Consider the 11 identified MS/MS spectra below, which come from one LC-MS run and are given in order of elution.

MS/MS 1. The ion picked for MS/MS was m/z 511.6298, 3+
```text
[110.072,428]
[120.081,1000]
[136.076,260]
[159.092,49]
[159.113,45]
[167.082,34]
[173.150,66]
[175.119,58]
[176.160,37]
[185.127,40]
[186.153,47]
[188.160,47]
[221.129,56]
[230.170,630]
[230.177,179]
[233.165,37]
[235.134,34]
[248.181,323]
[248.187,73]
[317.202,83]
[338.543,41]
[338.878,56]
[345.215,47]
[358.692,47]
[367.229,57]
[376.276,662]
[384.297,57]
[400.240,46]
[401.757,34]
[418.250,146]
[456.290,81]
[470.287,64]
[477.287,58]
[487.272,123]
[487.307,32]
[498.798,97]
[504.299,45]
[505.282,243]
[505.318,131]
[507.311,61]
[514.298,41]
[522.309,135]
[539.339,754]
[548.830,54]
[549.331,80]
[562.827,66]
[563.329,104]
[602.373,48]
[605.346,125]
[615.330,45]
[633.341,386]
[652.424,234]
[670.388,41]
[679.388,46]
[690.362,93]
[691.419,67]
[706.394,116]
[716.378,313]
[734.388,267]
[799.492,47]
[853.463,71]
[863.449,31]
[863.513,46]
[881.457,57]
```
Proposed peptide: (+229.16)-STSQTFIYK(+229.16) (confidence 0.99)
Elemental formula: C65[13C]8H115N13[15N]2O20
Precursor error: +1.6 ppm
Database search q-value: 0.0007
Protein match: Lysine-specific histone demethylase 1A (KDM1A, O60341)
Precursor neutral mass: 1531.868 Da
Peak labels: 376.276 [y1] | 539.339 [y2] | 652.424 [y3] | 799.492 [y4] | 317.202 [b1] | 418.250 [b2] | 505.282 [b3] | 633.341 [b4] | 734.388 [b5] | 881.457 [b6] | 522.309 [y2-NH3] | 400.240 [b2-H2O] | 487.272 [b3-H2O] | 615.330 [b4-H2O] | 716.378 [b5-H2O] | 863.449 [b6-H2O] | 477.287 [a3] | 605.346 [a4] | 706.394 [a5] | 853.463 [a6] | 120.081 [immonium F] | 136.076 [immonium Y] | 230.170 [whole tag]

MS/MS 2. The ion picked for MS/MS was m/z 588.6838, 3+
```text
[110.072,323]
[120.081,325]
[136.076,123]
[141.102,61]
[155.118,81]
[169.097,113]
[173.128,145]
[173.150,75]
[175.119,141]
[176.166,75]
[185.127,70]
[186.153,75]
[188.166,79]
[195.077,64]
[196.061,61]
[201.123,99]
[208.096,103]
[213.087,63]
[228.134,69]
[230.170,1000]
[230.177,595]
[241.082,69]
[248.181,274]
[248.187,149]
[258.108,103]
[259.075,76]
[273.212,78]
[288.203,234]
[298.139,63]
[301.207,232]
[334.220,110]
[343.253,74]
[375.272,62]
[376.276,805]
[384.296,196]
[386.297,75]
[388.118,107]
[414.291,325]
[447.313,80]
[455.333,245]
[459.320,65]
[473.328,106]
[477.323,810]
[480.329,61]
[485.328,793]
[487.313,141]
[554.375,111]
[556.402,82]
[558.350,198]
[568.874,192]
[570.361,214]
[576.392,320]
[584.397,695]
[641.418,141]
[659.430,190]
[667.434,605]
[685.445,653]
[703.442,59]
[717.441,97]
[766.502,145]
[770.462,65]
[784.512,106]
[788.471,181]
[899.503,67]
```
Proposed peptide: (+229.16)-AIAVTVQEM(+15.99)VTK(+229.16) (confidence 0.99)
Elemental formula: C72[13C]8H140N16[15N]2O23S
Precursor error: +1.5 ppm
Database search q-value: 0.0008
Protein match: Talin-1 (TLN1, Q9Y490)
Precursor neutral mass: 1763.030 Da
Peak labels: 376.276 [y1] | 477.323 [y2] | 576.392 [y3] | 301.207 [b1] | 414.291 [b2] | 485.328 [b3] | 584.397 [b4] | 685.445 [b5] | 784.512 [b6] | 659.430 [y4-CH4SO] | 788.471 [y5-CH4SO] | 667.434 [b5-H2O] | 766.502 [b6-H2O] | 273.212 [a1] | 386.297 [a2] | 556.402 [a4] | 173.128 [VT-CO internal] | 185.127 [IA internal] | 201.123 [VT internal] | 228.134 [VQ internal] | 258.108 [QE internal] | 230.170 [whole tag]

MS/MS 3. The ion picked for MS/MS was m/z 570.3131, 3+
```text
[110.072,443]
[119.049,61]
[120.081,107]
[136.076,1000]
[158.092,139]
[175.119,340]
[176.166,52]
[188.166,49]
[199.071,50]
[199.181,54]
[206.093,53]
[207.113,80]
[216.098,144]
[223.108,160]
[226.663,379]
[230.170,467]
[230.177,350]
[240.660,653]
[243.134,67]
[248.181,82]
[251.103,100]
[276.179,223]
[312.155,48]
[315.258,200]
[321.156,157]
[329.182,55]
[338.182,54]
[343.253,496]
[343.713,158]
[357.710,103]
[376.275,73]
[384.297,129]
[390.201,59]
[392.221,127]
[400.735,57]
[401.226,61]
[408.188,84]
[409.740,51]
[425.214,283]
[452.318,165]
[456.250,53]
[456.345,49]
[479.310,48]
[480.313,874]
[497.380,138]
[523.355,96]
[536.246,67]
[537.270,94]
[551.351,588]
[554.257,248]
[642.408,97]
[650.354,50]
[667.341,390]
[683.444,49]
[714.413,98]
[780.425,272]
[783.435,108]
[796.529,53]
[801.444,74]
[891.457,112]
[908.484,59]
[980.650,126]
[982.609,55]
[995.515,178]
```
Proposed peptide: (+229.16)-IHAYSQLLESYR (confidence 0.99)
Elemental formula: C75[13C]4H122N19[15N]O22
Precursor error: +1.6 ppm
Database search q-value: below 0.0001
Protein match: 26S proteasome non-ATPase regulatory subunit 6 (PSMD6, Q15008)
Precursor neutral mass: 1707.917 Da
Peak labels: 175.119 [y1] | 338.182 [y2] | 425.214 [y3] | 554.257 [y4] | 667.341 [y5] | 780.425 [y6] | 908.484 [y7] | 995.515 [y8] | 343.253 [b1] | 480.313 [b2] | 240.660 [b2 2+] | 551.351 [b3] | 276.179 [b3 2+] | 714.413 [b4] | 357.710 [b4 2+] | 801.444 [b5] | 401.226 [b5 2+] | 158.092 [y1-NH3] | 321.156 [y2-NH3] | 408.188 [y3-NH3] | 536.246 [y4-H2O] | 891.457 [y7-NH3] | 783.435 [b5-H2O] | 392.221 [b5-H2O 2+] | 456.250 [b6-H2O 2+] | 315.258 [a1] | 452.318 [a2] | 523.355 [a3] | 216.098 [SQ internal] | 223.108 [YS-CO internal] | 243.134 [LE internal] | 251.103 [YS internal] | 329.182 [SQL internal] | 110.072 [immonium H] | 136.076 [immonium Y] | 230.170 [whole tag]

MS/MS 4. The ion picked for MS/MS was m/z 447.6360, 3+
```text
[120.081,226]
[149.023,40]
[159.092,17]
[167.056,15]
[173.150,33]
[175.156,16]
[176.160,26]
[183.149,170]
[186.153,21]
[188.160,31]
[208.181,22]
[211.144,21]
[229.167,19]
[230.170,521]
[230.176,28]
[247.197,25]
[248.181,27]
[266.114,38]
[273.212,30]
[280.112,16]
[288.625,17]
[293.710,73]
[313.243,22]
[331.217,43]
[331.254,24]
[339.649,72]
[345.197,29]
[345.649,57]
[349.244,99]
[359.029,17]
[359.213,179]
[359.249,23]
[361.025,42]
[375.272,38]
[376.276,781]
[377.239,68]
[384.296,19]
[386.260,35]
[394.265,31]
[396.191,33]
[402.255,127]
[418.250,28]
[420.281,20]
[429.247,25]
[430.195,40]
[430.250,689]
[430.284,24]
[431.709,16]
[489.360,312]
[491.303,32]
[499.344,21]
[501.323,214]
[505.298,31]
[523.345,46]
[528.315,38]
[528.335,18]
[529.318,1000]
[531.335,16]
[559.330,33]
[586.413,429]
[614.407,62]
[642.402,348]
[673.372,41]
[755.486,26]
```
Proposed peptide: (+229.16)-EAVILPIK(+229.16) (confidence 0.99)
Elemental formula: C58[13C]8H115N11[15N]2O15
Precursor error: +1.3 ppm
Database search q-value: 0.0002
Precursor neutral mass: 1339.886 Da
Peak labels: 376.276 [y1] | 489.360 [y2] | 586.413 [y3] | 293.710 [y3 2+] | 359.213 [b1] | 430.250 [b2] | 529.318 [b3] | 642.402 [b4] | 755.486 [b5] | 359.249 [y1-NH3] | 331.217 [a1] | 402.255 [a2] | 501.323 [a3] | 614.407 [a4] | 183.149 [LP-CO internal] | 211.144 [LP internal] | 230.170 [whole tag]

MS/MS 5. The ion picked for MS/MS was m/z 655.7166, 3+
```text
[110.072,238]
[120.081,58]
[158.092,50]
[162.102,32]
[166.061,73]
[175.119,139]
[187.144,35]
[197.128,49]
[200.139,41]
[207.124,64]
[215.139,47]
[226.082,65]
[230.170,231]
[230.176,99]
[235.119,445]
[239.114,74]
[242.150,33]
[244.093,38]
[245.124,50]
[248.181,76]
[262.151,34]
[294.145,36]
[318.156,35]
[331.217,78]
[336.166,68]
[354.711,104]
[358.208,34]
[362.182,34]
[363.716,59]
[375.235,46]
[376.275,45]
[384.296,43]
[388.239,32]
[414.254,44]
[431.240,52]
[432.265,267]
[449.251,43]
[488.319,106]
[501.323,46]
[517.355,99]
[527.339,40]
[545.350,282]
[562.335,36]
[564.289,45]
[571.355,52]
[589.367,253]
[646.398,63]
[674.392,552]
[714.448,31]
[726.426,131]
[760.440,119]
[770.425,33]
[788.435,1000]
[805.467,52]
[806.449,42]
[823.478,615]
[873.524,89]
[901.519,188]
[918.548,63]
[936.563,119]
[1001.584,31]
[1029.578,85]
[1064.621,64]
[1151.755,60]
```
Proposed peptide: (+229.16)-TTIENIQLPHTLLSR (confidence 0.99)
Elemental formula: C84[13C]4H150N23[15N]O26
Precursor error: +1.1 ppm
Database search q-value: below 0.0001
Protein match: DNA replication licensing factor MCM4 (MCM4, P33991)
Precursor neutral mass: 1964.128 Da
Peak labels: 175.119 [y1] | 262.151 [y2] | 375.235 [y3] | 488.319 [y4] | 589.367 [y5] | 726.426 [y6] | 363.716 [y6 2+] | 823.478 [y7] | 936.563 [y8] | 1064.621 [y9] | 331.217 [b1] | 432.265 [b2] | 545.350 [b3] | 674.392 [b4] | 788.435 [b5] | 901.519 [b6] | 1029.578 [b7] | 158.092 [y1-NH3] | 245.124 [y2-NH3] | 358.208 [y3-NH3] | 571.355 [y5-H2O] | 354.711 [y6-H2O 2+] | 805.467 [y7-H2O] | 806.449 [y7-NH3] | 918.548 [y8-H2O] | 414.254 [b2-H2O] | 527.339 [b3-H2O] | 770.425 [b5-H2O] | 517.355 [a3] | 646.398 [a4] | 760.440 [a5] | 873.524 [a6] | 1001.584 [a7] | 187.144 [TI-CO internal] | 197.128 [TI-H2O internal] | 207.124 [PH-CO internal] | 215.139 [TI internal] | 226.082 [EN-H2O internal] | 235.119 [PH internal] | 239.114 [HT internal] | 242.150 [IQ internal] | 244.093 [EN internal] | 318.156 [PHT-H2O internal] | 336.166 [PHT internal] | 449.251 [LPHT internal] | 562.335 [PHTLL internal] | 110.072 [immonium H] | 230.170 [whole tag]

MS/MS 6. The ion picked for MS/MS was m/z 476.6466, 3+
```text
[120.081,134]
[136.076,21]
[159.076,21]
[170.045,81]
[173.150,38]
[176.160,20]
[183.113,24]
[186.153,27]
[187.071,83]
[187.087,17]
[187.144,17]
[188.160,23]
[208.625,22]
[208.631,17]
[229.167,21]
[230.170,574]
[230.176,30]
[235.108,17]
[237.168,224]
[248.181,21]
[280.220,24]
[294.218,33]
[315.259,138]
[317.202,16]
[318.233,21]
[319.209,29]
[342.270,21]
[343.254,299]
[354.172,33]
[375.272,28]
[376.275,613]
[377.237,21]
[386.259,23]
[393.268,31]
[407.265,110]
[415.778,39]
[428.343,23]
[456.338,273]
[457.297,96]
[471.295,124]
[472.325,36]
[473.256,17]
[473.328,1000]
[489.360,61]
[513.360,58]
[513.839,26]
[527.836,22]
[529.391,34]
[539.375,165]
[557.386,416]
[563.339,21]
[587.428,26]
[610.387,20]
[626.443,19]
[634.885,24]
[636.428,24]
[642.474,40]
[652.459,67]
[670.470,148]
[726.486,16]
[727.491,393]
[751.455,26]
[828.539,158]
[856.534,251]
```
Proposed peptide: (+229.16)-ILTLGEVPK(+229.16) (confidence 0.99)
Elemental formula: C61[13C]8H120N12[15N]2O17
Precursor error: +1.0 ppm
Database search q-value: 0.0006
Protein match: Exportin-7 (XPO7, Q9UIA9)
Precursor neutral mass: 1426.918 Da
Peak labels: 376.275 [y1] | 473.328 [y2] | 237.168 [y2 2+] | 343.254 [b1] | 456.338 [b2] | 557.386 [b3] | 670.470 [b4] | 727.491 [b5] | 856.534 [b6] | 539.375 [b3-H2O] | 652.459 [b4-H2O] | 315.259 [a1] | 428.343 [a2] | 529.391 [a3] | 642.474 [a4] | 828.539 [a6] | 159.076 [GE-CO internal] | 187.071 [GE internal] | 230.170 [whole tag]

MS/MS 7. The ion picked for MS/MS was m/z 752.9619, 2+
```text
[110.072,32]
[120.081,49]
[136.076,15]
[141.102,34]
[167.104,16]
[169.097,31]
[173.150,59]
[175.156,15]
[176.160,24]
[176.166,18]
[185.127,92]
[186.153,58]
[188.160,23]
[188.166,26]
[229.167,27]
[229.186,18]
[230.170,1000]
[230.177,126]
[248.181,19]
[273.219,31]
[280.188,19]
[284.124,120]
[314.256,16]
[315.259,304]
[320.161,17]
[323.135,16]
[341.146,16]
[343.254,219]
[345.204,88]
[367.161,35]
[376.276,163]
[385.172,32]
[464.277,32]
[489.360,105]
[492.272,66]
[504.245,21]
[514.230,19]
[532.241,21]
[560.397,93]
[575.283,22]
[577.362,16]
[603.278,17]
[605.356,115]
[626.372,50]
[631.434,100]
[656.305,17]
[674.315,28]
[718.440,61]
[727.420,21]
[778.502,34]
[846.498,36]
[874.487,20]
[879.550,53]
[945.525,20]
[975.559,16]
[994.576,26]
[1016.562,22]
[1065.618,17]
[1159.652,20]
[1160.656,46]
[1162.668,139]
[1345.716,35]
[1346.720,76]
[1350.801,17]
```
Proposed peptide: (+229.16)-IPADTFAALK(+229.16) (confidence 0.99)
Elemental formula: C65[13C]8H119N13[15N]2O18
Precursor error: +1.7 ppm
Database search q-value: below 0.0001
Protein match: Ras GTPase-activating-like protein IQGAP1 (IQGAP1, P46940)
Precursor neutral mass: 1503.909 Da
Peak labels: 376.276 [y1] | 489.360 [y2] | 560.397 [y3] | 631.434 [y4] | 778.502 [y5] | 879.550 [y6] | 994.576 [y7] | 1065.618 [y8] | 1162.668 [y9] | 343.254 [b1] | 626.372 [b4] | 727.420 [b5] | 874.487 [b6] | 945.525 [b7] | 1016.562 [b8] | 315.259 [a1] | 846.498 [a6] | 284.124 [PAD internal] | 320.161 [TFA internal] | 385.172 [PADT internal] | 532.241 [PADTF internal] | 603.278 [PADTFA internal] | 120.081 [immonium F] | 230.170 [whole tag]

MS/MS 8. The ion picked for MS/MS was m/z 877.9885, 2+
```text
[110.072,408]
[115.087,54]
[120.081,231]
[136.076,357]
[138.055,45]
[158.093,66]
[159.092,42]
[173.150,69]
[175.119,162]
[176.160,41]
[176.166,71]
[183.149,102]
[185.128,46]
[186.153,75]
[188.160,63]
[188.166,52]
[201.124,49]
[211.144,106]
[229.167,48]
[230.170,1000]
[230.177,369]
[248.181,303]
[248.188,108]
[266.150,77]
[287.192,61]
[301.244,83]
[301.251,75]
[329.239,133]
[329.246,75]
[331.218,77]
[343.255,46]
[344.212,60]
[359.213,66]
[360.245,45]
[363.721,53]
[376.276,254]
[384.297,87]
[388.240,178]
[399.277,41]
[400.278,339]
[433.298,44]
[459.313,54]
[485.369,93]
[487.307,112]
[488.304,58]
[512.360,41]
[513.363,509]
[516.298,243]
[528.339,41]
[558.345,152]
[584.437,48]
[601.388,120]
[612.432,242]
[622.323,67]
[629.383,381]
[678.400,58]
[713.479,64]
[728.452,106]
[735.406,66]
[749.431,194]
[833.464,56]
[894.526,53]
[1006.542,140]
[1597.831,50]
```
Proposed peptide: (+229.16)-GTVAAVYDVTLNFR (confidence 0.99)
Elemental formula: C77[13C]4H128N19[15N]O23
Precursor error: +3.3 ppm
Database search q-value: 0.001
Protein match: 1-acyl-sn-glycerol-3-phosphate acyltransferase gamma (AGPAT3, Q9NRZ7)
Precursor neutral mass: 1753.962 Da
Peak labels: 175.119 [y1] | 749.431 [y6] | 287.192 [b1] | 388.240 [b2] | 487.307 [b3] | 558.345 [b4] | 629.383 [b5] | 728.452 [b6] | 1006.542 [b8] | 158.093 [y1-NH3] | 360.245 [a2] | 459.313 [a3] | 601.388 [a5] | 120.081 [immonium F] | 136.076 [immonium Y] | 230.170 [whole tag]

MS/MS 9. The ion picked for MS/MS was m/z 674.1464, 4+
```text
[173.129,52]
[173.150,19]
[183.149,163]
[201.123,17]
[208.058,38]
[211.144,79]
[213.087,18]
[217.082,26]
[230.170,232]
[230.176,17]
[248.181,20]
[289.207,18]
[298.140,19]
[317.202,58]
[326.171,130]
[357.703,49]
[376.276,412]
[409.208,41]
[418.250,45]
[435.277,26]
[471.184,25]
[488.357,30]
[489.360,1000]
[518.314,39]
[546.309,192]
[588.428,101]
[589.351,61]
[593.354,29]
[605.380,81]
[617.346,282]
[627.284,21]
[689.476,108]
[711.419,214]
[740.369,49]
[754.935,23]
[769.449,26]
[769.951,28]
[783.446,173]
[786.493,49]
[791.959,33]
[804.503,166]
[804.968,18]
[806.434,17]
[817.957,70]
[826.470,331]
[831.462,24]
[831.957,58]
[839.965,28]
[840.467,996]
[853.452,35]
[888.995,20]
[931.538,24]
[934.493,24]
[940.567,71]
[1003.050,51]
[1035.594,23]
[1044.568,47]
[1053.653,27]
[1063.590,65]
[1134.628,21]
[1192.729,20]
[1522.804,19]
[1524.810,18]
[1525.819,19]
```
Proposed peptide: (+229.16)-STQAPLIIRPDSGNPLDTVLK(+229.16) (confidence 0.99)
Elemental formula: C114[13C]8H207N29[15N]2O36
Precursor error: +1.3 ppm
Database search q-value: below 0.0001
Protein match: Nicotinamide phosphoribosyltransferase (NAMPT, P43490)
Precursor neutral mass: 2692.556 Da
Peak labels: 376.276 [y1] | 489.360 [y2] | 588.428 [y3] | 689.476 [y4] | 804.503 [y5] | 593.354 [y9 2+] | 317.202 [b1] | 418.250 [b2] | 546.309 [b3] | 617.346 [b4] | 940.567 [b7] | 1053.653 [b8] | 605.380 [b9 2+] | 711.419 [b11 2+] | 754.935 [b12 2+] | 783.446 [b13 2+] | 840.467 [b14 2+] | 888.995 [b15 2+] | 1003.050 [b17 2+] | 786.493 [y5-H2O] | 1192.729 [b9-NH3] | 831.462 [b14-H2O 2+] | 831.957 [b14-NH3 2+] | 1044.568 [b18-H2O 2+] | 289.207 [a1] | 518.314 [a3] | 589.351 [a4] | 173.129 [TV-CO internal] | 183.149 [PL-CO internal] | 201.123 [TV internal] | 211.144 [PL internal] | 213.087 [PD internal] | 217.082 [DT internal] | 326.171 [PLD internal] | 471.184 [PDSGN internal] | 230.170 [whole tag]

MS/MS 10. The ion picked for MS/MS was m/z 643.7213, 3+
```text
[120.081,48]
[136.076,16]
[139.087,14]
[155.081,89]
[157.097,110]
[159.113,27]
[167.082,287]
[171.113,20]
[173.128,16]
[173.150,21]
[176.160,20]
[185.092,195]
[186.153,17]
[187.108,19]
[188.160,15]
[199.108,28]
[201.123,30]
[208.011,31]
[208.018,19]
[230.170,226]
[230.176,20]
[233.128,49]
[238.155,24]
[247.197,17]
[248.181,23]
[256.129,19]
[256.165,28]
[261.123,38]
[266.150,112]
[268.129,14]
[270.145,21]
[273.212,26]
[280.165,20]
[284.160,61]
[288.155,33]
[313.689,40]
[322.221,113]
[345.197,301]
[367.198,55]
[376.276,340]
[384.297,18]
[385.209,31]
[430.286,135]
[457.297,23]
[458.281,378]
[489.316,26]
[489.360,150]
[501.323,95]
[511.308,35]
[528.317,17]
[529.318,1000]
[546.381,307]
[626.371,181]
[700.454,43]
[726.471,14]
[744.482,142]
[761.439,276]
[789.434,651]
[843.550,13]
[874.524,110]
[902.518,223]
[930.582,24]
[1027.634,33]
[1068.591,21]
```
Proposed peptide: (+229.16)-DLAPYLPSVTPGLK(+229.16) (confidence 0.99)
Elemental formula: C85[13C]8H151N17[15N]2O24
Precursor error: +1.7 ppm
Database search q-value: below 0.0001
Protein match: Stalled ribosome sensor GCN1 (GCN1, Q92616)
Precursor neutral mass: 1928.142 Da
Peak labels: 376.276 [y1] | 489.360 [y2] | 546.381 [y3] | 322.221 [y4 2+] | 744.482 [y5] | 843.550 [y6] | 930.582 [y7] | 1027.634 [y8] | 345.197 [b1] | 458.281 [b2] | 529.318 [b3] | 626.371 [b4] | 789.434 [b5] | 902.518 [b6] | 726.471 [y5-H2O] | 511.308 [b3-H2O] | 1068.591 [b8-H2O] | 430.286 [a2] | 501.323 [a3] | 761.439 [a5] | 874.524 [a6] | 155.081 [PG internal] | 157.097 [PS-CO internal] | 159.113 [SV-CO internal] | 167.082 [PS-H2O internal] | 171.113 [GL internal] | 173.128 [VT-CO internal] | 185.092 [PS internal] | 187.108 [SV internal] | 199.108 [TP internal] | 201.123 [VT internal] | 233.128 [PY-CO internal] | 256.129 [TPG internal] | 261.123 [PY internal] | 266.150 [PSV-H2O internal] | 270.145 [SVT-H2O internal] | 284.160 [PSV internal] | 288.155 [SVT internal] | 385.209 [PSVT internal] | 136.076 [immonium Y] | 230.170 [whole tag]

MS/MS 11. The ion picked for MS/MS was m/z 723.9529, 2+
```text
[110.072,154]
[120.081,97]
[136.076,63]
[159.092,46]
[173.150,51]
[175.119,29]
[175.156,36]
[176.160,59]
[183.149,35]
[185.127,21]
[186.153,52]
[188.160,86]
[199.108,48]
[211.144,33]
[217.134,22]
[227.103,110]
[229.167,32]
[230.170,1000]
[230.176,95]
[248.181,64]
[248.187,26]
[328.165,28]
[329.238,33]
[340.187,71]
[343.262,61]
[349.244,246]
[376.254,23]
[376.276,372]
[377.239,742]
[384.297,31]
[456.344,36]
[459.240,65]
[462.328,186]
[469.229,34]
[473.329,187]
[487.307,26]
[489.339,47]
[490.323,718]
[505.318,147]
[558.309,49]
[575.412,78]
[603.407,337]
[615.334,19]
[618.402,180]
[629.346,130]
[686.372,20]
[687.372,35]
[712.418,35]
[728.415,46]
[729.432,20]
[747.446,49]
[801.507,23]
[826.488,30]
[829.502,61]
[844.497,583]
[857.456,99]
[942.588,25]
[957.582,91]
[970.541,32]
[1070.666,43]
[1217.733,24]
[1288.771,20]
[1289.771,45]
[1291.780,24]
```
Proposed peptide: (+229.16)-FLLPELEK(+229.16) (confidence 0.99)
Elemental formula: C64[13C]8H117N11[15N]2O17
Precursor error: +0.9 ppm
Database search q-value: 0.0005
Precursor neutral mass: 1445.891 Da
Peak labels: 376.276 [y1] | 505.318 [y2] | 618.402 [y3] | 747.446 [y4] | 844.497 [y5] | 957.582 [y6] | 1070.666 [y7] | 377.239 [b1] | 490.323 [b2] | 603.407 [b3] | 829.502 [b5] | 942.588 [b6] | 487.307 [y2-H2O] | 729.432 [y4-H2O] | 826.488 [y5-H2O] | 349.244 [a1] | 462.328 [a2] | 575.412 [a3] | 801.507 [a5] | 183.149 [LP-CO internal] | 199.108 [PE-CO internal] | 211.144 [LP internal] | 227.103 [PE internal] | 340.187 [LPE internal] | 469.229 [PELE internal] | 120.081 [immonium F] | 230.170 [whole tag]

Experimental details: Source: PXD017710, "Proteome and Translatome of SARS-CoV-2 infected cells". The sample originates from Homo sapiens. The sample: run type: fraction series; material: cells; fraction: 6. Proteins were digested with trypsin. The peptide ions were fragmented by HCD; the mass spectrometer was Q Exactive HF.